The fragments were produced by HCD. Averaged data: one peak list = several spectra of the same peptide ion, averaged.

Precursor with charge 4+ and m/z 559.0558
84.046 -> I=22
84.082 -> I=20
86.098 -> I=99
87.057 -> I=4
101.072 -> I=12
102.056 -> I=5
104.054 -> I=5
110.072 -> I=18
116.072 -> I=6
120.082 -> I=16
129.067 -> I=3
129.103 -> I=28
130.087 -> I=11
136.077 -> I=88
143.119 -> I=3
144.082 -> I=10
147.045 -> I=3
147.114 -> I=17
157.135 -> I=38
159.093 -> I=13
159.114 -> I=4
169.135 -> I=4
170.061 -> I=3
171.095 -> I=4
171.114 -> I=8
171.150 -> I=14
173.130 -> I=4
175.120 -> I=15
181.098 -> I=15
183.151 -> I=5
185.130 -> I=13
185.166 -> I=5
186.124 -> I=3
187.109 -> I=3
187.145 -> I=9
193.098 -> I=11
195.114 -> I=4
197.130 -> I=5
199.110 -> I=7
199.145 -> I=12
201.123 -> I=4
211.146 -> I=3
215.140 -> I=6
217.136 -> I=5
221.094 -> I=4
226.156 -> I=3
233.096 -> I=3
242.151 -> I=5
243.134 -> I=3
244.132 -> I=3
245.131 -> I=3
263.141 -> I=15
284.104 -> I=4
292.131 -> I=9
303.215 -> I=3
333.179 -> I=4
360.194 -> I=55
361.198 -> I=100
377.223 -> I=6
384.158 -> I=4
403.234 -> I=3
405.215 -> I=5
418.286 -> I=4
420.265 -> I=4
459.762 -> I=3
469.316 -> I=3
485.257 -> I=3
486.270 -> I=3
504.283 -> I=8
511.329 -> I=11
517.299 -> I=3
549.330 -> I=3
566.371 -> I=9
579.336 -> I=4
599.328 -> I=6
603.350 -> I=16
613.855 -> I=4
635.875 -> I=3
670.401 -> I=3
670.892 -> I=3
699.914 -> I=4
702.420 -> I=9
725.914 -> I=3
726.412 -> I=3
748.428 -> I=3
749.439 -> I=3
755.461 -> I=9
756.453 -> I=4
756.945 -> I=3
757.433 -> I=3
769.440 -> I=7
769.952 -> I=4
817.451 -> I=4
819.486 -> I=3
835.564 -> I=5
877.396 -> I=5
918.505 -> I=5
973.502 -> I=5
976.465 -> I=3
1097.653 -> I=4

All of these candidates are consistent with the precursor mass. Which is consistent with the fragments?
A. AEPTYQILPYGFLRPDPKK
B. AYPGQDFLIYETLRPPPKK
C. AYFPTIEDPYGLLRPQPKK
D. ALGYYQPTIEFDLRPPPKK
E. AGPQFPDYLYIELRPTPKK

D

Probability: 0.99
Peak annotations: 84.046 is Imm-E-H2O | 84.082 is Imm-K-NH3 | 86.098 is Imm-L/I | 101.072 is Imm-Q | 102.056 is Imm-E | 120.082 is Imm-F | 129.103 is y1-H2O | 130.087 is y1-NH3 | 136.077 is Imm-Y | 147.114 is y1 | 157.135 is a2 | 185.130 is b2 | 242.151 is b3 | 377.223 is a4 | 384.158 is GYY internal | 405.215 is b4 | 418.286 is y7++ | 420.265 is PPPK internal | 469.316 is y4 | 549.330 is y9++ | 566.371 is y5 | 613.855 is y10++ | 670.401 is y11++ | 670.892 is y11++ M+1 | 769.440 is y13++ | 769.952 is y13++ M+1 | 835.564 is y7 | 1097.653 is y9